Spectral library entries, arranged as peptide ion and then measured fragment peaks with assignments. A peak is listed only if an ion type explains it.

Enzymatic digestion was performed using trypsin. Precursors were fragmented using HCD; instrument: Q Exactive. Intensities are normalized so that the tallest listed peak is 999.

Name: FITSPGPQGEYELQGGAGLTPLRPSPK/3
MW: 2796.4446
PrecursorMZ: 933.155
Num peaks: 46
197.129 54 int. IT-H2O
215.139 66 int. IT
226.119 107 int. PQ
233.165 999 a2
242.150 47 int. LQ
243.109 46 int. QGG
244.165 119 y2
261.160 449 b2
283.140 61 int. GPQ
293.113 69 int. EY
344.197 169 b3-H2O
362.208 120 b3
367.245 49 int. PLR
380.193 176 int. PGPQ
397.747 84 y7²⁺
410.242 38 y4-H2O
412.181 64 int. PQGE
428.251 108 y4
431.229 97 b4-H2O
448.272 59 y8²⁺
533.325 42 y10²⁺
566.258 171 int. PGPQGE
584.353 67 y5
625.864 39 y13²⁺
704.287 42 int. PQGEYE
777.465 46 y7-NH3
794.488 654 y7
892.495 39 y17²⁺
895.535 338 y8
985.523 58 y19²⁺
1008.619 88 y9
1065.641 280 y10
1098.077 102 y21²⁺
1126.588 101 y22²⁺
1136.680 87 y11
1166.115 41 y23-H2O²⁺
1166.608 77 y23-NH3²⁺
1175.115 344 y23²⁺
1193.702 120 y12
1250.721 397 y13
1361.756 56 y14-NH3
1378.779 156 y14
1491.867 115 y15
1620.906 61 y16
1783.975 68 y17
1970.044 54 y19
P(correct): 0.99

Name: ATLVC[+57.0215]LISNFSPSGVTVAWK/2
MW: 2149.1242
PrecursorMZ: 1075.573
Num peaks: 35
159.091 206 imm W
173.128 112 int. IS-CO
197.128 90 int. TL-H2O
201.123 133 int. IS
215.139 147 int. TL
246.127 284 int. C[+57.0215]L-CO
258.126 96 int. AW
260.106 208 int. VC[+57.0215]
268.165 999 b3-H2O
272.160 101 int. TVA
274.121 383 int. C[+57.0215]L
286.176 294 b3
333.192 355 y2
341.182 211 int. PSGV
357.249 146 a4
373.190 349 int. LVC[+57.0215]
385.244 234 b4
387.206 239 y3-NH3
404.229 514 y3
442.227 103 int. PSGVT
446.202 93 int. NFSP
486.278 101 int. LVC[+57.0215]L
503.298 212 y4
527.266 112 b5-H2O
545.275 120 b5
604.345 413 y5
640.349 256 b6-H2O
658.361 149 b6
760.442 109 y7
944.520 570 y9
1031.551 389 y10
1178.621 148 y11
1292.662 116 y12
1379.695 317 y13
1492.777 114 y14
P(correct): 0.99

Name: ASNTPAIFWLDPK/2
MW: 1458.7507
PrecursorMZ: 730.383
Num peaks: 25
120.081 281 imm F
129.102 238 y1-H2O
130.086 68 y1-NH3
131.082 58 a2
147.113 195 y1
159.077 157 b2
159.092 107 imm W
226.156 183 y2-H2O
244.166 999 y2
255.109 49 b3-H2O
273.121 50 b3
282.182 236 int. PAI
356.158 68 b4-H2O
359.193 45 y3
374.168 104 b4
415.199 63 int. WLD
429.252 99 int. PAIF
447.240 57 int. IFW
472.276 60 y4
562.268 78 int. FWLD
615.328 82 int. PAIFW
658.359 108 y5
728.418 49 int. PAIFWL
918.502 63 y7
1086.599 169 y9
P(correct): 0.99